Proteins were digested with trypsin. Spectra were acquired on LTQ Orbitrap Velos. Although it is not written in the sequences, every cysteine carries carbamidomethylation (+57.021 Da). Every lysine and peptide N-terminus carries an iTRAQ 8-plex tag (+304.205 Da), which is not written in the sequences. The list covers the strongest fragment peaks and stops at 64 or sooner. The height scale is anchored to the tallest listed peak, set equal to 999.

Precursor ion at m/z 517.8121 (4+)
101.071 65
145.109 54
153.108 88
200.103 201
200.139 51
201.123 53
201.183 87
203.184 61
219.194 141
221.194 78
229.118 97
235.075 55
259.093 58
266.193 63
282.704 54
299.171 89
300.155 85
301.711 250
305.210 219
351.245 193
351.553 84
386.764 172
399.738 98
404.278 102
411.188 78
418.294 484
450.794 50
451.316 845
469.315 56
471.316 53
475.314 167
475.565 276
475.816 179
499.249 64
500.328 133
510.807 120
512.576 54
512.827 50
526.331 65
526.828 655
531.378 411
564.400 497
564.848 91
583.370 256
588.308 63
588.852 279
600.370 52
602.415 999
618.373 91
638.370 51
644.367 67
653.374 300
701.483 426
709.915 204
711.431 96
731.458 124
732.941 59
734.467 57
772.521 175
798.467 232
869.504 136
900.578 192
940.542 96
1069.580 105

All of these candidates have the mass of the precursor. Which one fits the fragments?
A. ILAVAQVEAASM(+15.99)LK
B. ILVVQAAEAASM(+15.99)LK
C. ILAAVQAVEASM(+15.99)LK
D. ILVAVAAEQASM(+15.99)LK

A. b and y ions with a match: 15 for A, 11 for B, 12 for C and 10 for D.

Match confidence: 99%
What each peak is:
602.415  b3
451.316  y1
564.400  y2
418.294  b1
701.483  b4
531.378  b2
798.467  y4
305.210  cleaved tag
200.103  int. AQ
900.578  b6
772.521  b5
869.504  y5
1069.580  y7
399.738  y4++
229.118  int. VE
711.431  y3
940.542  y6
299.171  int. VAQ
300.155  int. VEA
101.071  Q immonium
734.467  y4-CH4SO
235.075  int. SM(+15.99)
282.704  y2++
201.123  int. VE-CO